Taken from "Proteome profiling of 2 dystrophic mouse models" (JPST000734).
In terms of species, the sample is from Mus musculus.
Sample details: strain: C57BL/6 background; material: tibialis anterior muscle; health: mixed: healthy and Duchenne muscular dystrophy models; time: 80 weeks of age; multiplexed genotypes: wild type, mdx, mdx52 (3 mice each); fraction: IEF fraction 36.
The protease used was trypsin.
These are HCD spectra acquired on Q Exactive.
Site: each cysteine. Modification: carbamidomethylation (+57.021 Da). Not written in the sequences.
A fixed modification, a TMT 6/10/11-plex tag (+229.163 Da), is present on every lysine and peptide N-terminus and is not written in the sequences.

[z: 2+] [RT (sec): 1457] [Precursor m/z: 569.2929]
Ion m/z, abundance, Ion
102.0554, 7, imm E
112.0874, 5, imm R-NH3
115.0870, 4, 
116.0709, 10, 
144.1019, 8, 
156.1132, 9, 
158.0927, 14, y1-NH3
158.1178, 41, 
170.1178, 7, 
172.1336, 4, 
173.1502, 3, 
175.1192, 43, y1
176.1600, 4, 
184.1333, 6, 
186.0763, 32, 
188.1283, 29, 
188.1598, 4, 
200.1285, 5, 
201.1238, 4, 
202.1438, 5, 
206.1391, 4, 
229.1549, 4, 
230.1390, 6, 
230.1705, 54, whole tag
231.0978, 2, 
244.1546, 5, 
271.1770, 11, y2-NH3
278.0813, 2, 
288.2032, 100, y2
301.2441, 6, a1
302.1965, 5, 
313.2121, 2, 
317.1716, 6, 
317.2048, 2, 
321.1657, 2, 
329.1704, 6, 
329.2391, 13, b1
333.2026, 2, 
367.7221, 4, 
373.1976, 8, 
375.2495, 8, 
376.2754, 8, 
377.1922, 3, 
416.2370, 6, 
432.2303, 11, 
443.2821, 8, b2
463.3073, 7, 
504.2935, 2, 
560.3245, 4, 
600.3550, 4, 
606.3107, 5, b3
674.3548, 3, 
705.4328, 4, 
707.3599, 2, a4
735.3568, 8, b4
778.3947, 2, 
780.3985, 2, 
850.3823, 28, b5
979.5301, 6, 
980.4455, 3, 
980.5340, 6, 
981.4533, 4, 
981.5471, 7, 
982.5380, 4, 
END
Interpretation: VNM[+31.9898]EDLR - probable, 90%
PTMs: dioxidation on M3; Elemental formula: C43[13C]4H81N12[15N]O17S; Monoisotopic mass: 1136.5699 Da; Matched intensity: 48%; Bond coverage: 6 of 6; Observed mass: 1136.571 Da; Order not shown by the fragments: none